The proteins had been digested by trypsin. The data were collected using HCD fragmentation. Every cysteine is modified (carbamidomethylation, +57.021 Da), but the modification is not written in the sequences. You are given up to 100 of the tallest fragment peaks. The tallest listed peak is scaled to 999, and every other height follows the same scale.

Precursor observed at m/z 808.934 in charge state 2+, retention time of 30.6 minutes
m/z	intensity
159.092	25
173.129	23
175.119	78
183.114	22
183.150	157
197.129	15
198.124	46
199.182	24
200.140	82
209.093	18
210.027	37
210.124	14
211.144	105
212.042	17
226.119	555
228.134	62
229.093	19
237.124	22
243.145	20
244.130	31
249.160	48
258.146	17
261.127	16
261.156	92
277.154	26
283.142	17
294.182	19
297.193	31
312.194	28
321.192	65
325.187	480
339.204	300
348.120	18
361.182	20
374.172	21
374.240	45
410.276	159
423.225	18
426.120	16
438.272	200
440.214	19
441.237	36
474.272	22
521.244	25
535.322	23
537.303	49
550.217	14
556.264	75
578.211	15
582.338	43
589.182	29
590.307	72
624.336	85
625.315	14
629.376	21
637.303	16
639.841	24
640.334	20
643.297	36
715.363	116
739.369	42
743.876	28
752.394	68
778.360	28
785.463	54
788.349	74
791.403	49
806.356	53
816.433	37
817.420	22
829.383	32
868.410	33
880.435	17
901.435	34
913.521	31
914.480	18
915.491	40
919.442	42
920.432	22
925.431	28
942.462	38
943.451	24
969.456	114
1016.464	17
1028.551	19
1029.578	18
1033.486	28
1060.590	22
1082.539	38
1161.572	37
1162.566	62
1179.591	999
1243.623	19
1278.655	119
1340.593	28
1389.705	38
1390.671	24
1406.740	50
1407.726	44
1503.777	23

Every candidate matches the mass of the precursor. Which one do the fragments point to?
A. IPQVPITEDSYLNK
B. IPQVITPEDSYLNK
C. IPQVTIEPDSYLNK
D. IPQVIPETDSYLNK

It's A: IPQVPITEDSYLNK. In terms of matched b and y ions, the counts are 20 for A, 17 for B, 16 for C and 17 for D.

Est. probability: 0.99
Peak labels: 183.150 is a2, 197.129 is int VP, 198.124 is int PQ-28, 200.140 is int QV-28, 211.144 is b2, 226.119 is int PQ, 228.134 is int QV, 243.145 is y2-18, 244.130 is y2-17, 249.160 is int YL-28, 261.156 is y2, 277.154 is int YL, 294.182 is int PIT-18, 312.194 is int PIT, 321.192 is b3-18, 325.187 is int PQV, 339.204 is b3, 374.240 is y3, 410.276 is a4, 438.272 is b4, 441.237 is int PITE, 535.322 is b5, 537.303 is y4, 556.264 is int PITED, 590.307 is y10^2+, 624.336 is y5, 639.841 is y11^2+, 643.297 is int PITEDS, 739.369 is y6, 743.876 is y13-17^2+, 752.394 is y13^2+, 868.410 is y7, 969.456 is y8, 1082.539 is y9, 1161.572 is y10-18, 1162.566 is y10-17, 1179.591 is y10, 1243.623 is b11, 1278.655 is y11, 1389.705 is y12-17, 1406.740 is y12, 1503.777 is y13
Likely also present: GGVNDNFQGVLQNVR [z=2] - 175.119 is y1, 629.376 is y5, 785.463 is y7, 913.521 is y8, 1060.590 is y9